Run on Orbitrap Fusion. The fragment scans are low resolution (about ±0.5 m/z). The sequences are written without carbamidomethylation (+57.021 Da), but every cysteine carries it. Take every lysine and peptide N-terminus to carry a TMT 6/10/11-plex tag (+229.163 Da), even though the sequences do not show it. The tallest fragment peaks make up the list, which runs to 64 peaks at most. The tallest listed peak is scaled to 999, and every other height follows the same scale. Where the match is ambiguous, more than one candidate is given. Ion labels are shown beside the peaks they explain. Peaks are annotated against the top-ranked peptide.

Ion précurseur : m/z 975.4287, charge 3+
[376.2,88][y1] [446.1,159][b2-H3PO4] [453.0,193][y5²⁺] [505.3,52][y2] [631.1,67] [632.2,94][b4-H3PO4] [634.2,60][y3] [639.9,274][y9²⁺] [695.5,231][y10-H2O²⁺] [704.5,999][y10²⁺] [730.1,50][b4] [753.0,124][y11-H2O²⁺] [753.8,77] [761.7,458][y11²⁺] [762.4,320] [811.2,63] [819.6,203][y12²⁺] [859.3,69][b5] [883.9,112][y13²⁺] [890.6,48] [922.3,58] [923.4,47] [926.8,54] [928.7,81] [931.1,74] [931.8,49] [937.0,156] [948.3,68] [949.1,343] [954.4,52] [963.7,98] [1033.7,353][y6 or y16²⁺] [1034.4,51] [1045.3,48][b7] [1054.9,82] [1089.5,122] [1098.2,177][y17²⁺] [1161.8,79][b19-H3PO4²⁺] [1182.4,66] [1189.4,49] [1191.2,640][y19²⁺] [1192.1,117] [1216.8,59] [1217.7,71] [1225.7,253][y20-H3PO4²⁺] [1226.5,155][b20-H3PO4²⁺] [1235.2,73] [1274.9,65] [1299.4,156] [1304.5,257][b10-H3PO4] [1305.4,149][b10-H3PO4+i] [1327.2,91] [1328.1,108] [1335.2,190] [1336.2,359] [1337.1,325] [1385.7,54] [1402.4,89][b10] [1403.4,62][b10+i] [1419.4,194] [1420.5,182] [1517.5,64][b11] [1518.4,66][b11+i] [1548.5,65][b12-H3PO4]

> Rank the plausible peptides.
FS(ph)GEEGEIEDDESGTENREEK (almost certain, 99%)

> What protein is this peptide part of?
Thyroid hormone receptor-associated protein 3 (THRAP3, Q9Y2W1), residues 927 to 947.